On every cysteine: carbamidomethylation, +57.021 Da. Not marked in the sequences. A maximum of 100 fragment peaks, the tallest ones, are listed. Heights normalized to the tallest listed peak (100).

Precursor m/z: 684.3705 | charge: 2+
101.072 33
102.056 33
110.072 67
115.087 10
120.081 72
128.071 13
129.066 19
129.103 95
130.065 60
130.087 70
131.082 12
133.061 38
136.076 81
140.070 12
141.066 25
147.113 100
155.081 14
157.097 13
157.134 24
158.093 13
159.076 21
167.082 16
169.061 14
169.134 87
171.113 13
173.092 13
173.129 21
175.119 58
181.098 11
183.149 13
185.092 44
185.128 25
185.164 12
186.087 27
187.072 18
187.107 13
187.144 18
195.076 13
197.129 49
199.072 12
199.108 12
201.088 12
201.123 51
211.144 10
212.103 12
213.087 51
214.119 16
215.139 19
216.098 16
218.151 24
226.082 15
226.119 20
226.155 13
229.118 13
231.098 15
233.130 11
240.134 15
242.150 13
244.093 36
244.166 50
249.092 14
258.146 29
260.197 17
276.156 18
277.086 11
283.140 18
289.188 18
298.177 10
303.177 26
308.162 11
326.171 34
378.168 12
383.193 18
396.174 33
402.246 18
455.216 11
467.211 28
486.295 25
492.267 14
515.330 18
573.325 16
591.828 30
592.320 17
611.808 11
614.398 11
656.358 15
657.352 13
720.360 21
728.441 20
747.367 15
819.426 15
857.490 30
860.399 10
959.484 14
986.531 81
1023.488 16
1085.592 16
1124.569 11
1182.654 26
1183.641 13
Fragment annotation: immonium E (102.056); a2 (158.093); b2-NH3 (169.061); y1 (175.119); b2 (186.087); b3 (283.140); y3 (303.177); y4 (402.246); y5 (515.330); y11++ (591.828); y6 (614.398); y7 (728.441); y8 (857.490); y9 (986.531); y10 (1085.592); y11 (1182.654)
Candidates:
#1 ANPVEENVIVGAR: 99%
Formula: C58H98N18O20; Precursor error: +4.4 ppm; Backbone bonds with an ion: 10 of 12; Species: Caenorhabditis elegans

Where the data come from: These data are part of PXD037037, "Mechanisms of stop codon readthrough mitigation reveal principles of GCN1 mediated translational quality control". The study's record names Caenorhabditis elegans and Homo sapiens. Digested with trypsin. Instrument = Q Exactive HF; fragmentation = HCD.